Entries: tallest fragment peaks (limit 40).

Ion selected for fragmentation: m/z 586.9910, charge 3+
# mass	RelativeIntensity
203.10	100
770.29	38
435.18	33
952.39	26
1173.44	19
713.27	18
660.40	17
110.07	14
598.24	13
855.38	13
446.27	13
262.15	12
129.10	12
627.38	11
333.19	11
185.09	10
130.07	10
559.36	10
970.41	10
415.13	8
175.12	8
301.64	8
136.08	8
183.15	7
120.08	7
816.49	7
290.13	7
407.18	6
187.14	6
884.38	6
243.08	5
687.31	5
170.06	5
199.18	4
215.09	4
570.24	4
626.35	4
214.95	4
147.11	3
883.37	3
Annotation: 175.12 is y1, 333.19 is y3, 446.27 is y4, 559.36 is y5, 660.40 is y6, 816.49 is y8, 626.35 is b6
Proposed peptide: STNPIISTEGVTLLGTR, 90%
Chemical formula: C75H131N21O27; Calculated monoisotopic mass: 1757.9523 Da; Precursor error: -0.7 ppm; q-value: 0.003; Precursor neutral mass: 1757.951 Da; Stretches of unproven order: S1-I6, S7-E9, G10-V11, G15-T16

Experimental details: Sample from Xenopus laevis. Sample conditions: material: calvaria bone (frontoparietal); time: stage NF60 (metamorphic tadpole). The protein sample was treated with trypsin for digestion. Data were collected on Q Exactive HF-X. These are deconvoluted peaks, so an ion of higher charge, the precursor included, can appear at its 1+ m/z.